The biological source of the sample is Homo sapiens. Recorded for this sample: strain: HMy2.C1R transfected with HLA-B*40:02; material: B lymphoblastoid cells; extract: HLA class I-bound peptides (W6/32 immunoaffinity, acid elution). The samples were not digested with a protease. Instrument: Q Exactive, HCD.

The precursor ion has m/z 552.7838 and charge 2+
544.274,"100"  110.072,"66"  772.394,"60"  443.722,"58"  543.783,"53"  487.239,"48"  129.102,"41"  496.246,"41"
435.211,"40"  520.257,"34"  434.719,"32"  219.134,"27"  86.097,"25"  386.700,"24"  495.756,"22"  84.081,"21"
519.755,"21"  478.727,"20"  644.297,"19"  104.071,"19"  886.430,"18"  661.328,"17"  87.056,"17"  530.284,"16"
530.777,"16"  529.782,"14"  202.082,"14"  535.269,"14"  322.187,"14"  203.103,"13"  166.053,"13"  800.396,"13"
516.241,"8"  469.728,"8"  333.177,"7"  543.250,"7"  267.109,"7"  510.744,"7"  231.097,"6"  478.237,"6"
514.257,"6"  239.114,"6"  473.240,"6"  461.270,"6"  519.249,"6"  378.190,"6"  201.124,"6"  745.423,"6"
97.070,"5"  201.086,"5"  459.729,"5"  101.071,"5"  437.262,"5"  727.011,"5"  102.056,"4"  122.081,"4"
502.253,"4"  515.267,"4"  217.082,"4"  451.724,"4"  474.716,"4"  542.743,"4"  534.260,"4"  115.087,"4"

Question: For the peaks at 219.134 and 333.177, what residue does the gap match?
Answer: The residue mass of asparagine (N) is 114.043, which matches the gap of 114.043.

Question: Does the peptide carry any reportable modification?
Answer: Nope.

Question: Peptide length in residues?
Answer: The peptide is 9 residues long.

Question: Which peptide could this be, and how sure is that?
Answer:
1) TEREQKNSL - near certain

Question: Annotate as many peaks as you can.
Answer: 219.134 = y2; 333.177 = y3; 461.270 = y4; 231.097 = b2; 516.241 = b4; 644.297 = b5; 772.394 = b6; 386.700 = b6^2; 886.430 = b7; 443.722 = b7^2; 487.239 = b8^2; 201.124 = y2-18; 378.190 = b6-17^2; 434.719 = b7-18^2; 435.211 = b7-17^2; 478.237 = b8-18^2; 478.727 = b8-17^2; 203.103 = a2; 543.783 = prec-18^2; 544.274 = prec-17^2; 202.082 = internal NS; 543.250 = internal EREQ; 84.081 = immonium K-17; 86.097 = immonium L/I; 87.056 = immonium N; 101.071 = immonium Q; 102.056 = immonium E